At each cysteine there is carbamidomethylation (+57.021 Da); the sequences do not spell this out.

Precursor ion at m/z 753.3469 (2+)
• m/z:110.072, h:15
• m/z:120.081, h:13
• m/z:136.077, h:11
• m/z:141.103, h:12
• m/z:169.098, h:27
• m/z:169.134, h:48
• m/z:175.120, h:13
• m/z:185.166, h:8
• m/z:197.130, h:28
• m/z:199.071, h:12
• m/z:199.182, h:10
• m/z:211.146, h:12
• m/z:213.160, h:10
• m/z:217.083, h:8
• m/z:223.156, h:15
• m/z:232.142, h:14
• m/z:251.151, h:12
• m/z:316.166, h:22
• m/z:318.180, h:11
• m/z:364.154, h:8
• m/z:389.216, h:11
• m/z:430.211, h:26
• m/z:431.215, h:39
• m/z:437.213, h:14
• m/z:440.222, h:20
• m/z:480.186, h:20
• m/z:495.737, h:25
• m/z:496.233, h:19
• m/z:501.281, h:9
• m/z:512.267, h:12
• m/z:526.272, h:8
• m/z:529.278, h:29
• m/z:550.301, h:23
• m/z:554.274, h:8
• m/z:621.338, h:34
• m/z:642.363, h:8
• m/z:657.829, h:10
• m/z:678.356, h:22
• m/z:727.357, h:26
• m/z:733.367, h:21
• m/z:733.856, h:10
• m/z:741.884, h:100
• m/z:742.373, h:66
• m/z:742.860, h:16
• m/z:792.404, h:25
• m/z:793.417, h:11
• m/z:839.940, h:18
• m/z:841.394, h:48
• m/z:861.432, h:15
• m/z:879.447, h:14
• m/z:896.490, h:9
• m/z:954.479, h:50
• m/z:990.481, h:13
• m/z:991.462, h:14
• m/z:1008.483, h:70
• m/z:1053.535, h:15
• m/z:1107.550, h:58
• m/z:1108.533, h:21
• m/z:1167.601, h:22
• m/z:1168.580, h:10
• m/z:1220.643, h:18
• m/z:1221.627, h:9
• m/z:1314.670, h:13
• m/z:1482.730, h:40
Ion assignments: nothing assigned
Candidate peptides: no reliable match
Observed mass: 1504.679 Da

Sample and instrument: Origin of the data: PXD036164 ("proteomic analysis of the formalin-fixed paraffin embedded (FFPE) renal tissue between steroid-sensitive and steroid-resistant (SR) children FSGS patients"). The origin of the sample is Homo sapiens. Conditions of this sample: material: kidney biopsy, formalin-fixed paraffin-embedded; clinical group: focal segmental glomerulosclerosis (children). Proteins were cut into peptides with trypsin. Acquisition: HCD on Q Exactive HF.